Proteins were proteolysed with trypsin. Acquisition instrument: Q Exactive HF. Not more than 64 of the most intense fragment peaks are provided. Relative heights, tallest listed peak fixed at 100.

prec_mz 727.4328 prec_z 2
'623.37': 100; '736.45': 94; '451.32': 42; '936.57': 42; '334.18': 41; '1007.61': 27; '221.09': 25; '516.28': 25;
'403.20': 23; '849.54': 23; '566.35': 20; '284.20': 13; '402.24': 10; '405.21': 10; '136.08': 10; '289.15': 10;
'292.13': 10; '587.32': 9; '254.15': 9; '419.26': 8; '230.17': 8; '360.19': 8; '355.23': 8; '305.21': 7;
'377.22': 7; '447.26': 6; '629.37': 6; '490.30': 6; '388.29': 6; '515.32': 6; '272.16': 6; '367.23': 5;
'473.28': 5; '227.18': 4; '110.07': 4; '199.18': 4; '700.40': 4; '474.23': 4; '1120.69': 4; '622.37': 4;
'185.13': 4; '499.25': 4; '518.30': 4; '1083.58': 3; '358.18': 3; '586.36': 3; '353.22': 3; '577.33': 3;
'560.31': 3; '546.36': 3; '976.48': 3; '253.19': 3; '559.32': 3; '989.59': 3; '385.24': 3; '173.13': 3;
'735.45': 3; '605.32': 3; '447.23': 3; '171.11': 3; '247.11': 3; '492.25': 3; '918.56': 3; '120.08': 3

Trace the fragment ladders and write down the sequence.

The precursor ion at m/z 727.4328 carries charge 2+, so its neutral mass is 1452.851 Da.

Reading the y ions from the C-terminus, with water plus a proton (19.018) as the start:
y1 451.32: +432.30 = K(+304.21)
y2 566.35: +115.03 = D
y3 623.37: +57.02 = G
y4 736.45: +113.08 = L/I
y5 849.54: +113.09 = L/I
y6 936.57: +87.03 = S
y7 1007.61: +71.04 = A
y8 1120.69: +113.08 = L/I
Difference between MH+ and the last y ion: 333.17 = unidentified residues

From the N-terminus, the b series, with one proton (1.007) as its origin:
b2 221.09: +220.08 = perhaps G + Y (order unknown)
b3 334.18: +113.09 = L/I
b4 447.26: +113.08 = L/I
b5 518.30: +71.04 = A
b6 605.32: +87.02 = S

These steps get as far as (220.08 Da)LLASLLGDK(tmtpro), leaving the gaps open. Leu and Ile weigh the same, so both are written L.

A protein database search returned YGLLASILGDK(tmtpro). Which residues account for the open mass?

YG accounts for the 220.08 gap (calc. 220.085).
Whole peptide: calculated 1452.851 Da, measured 1452.851.

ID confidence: 0.99
What each peak is:
451.32 y1
566.35 y2
623.37 y3
736.45 y4
849.54 y5
936.57 y6
1007.61 y7
1120.69 y8
221.09 b2
334.18 b3
447.26 b4
518.30 b5
605.32 b6
918.56 y6-H2O
989.59 y7-H2O
587.32 b6-H2O
700.40 b7-H2O
419.26 a4
490.30 a5
577.33 a6
171.11 internal GL
185.13 internal LA
199.18 internal LL-CO
227.18 internal LL
254.15 internal LAS-H2O
272.16 internal LAS
284.20 internal GLL
355.23 internal GLLA
385.24 internal LLAS
136.08 immonium Y
305.21 whole tag